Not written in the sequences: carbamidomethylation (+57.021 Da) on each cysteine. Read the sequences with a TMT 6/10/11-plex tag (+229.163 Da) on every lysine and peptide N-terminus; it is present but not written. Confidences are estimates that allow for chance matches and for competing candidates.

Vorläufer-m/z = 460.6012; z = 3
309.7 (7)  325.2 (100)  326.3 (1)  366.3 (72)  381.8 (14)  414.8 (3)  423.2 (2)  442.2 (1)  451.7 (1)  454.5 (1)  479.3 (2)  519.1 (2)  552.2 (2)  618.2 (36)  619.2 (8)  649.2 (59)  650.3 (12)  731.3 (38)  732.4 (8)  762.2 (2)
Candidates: {"AAFVLPEFTR": "99%"}
PTMs: only the fixed ones
Molecular formula: C63[13C]4H103N14[15N]O16
Precursor mass error: +0.4 ppm
Cleavages seen: 4 of 9
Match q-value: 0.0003
Protein's organism: Mus musculus
Residues whose order the peaks leave open: A1-F3, E7-R10
Ion assignments:
y5++: 325.2
b5++: 366.3
y5: 649.2
b5: 731.3
b4: 618.2
y6++: 381.8
y5 iso1: 650.3
b5 iso1: 732.4
b4 iso1: 619.2
b4++: 309.7
b6++: 414.8
y4: 552.2
b3: 519.1
y6: 762.2

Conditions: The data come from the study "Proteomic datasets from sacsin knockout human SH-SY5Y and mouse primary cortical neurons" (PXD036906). The sample derives from Mus musculus. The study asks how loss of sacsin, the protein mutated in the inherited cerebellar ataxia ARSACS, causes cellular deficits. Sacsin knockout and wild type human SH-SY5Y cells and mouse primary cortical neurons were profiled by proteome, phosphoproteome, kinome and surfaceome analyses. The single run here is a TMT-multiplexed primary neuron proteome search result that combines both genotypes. The enzyme used for digestion was trypsin. The fragments were produced by CID. Fragments were measured at unit resolution, so match them within 0.5 m/z.